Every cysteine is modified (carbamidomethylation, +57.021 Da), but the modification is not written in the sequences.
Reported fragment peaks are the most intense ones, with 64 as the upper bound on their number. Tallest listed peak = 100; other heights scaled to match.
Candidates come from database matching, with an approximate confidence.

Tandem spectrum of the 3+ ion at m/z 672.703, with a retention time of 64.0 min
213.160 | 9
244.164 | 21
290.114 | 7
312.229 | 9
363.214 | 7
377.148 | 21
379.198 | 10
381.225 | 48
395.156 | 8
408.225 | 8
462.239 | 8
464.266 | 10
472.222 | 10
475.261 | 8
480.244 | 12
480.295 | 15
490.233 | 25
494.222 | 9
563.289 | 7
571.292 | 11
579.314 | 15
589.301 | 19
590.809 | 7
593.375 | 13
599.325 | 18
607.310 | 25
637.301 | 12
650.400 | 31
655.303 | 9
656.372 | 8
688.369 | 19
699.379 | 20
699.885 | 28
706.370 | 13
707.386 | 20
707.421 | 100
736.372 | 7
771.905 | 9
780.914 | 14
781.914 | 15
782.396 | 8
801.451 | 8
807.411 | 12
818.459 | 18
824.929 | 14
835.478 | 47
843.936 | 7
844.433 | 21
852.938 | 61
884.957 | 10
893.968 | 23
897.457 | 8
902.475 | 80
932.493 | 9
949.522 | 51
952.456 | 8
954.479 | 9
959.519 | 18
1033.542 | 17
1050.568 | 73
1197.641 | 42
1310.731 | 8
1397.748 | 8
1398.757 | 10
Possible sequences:
  VLVGSYSIFTNQGGLVHPK - 0.99
Formula: C93H146N24O26; Explained intensity: 71%; Neutral mass: 2015.087 Da
Identified fragments:
213.160 → b2
244.164 → y2
312.229 → b3
363.214 → y3-H2O
381.225 → y3
395.156 → int GSYS
475.261 → y9 2+
480.295 → y4
590.809 → y11-NH3 2+
593.375 → y5
599.325 → y11 2+
650.400 → y6
688.369 → b7-H2O
699.379 → y13 2+
699.885 → y13 2+ M+1
706.370 → b7
707.421 → y7
771.905 → y14-H2O 2+
780.914 → y14 2+
801.451 → b8-H2O
818.459 → y8-NH3
835.478 → y8
843.936 → y16-H2O 2+
844.433 → y16-NH3 2+
852.938 → y16 2+
893.968 → y17-NH3 2+
902.475 → y17 2+
932.493 → y9-NH3
949.522 → y9
1033.542 → y10-NH3
1050.568 → y10
1197.641 → y11
1310.731 → y12
1397.748 → y13
1398.757 → y13 M+1

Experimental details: Sample species: Adineta vaga. Recorded for this sample: material: whole animal soluble protein extract. Proteins were digested with trypsin. Acquisition was done on timsTOF Pro.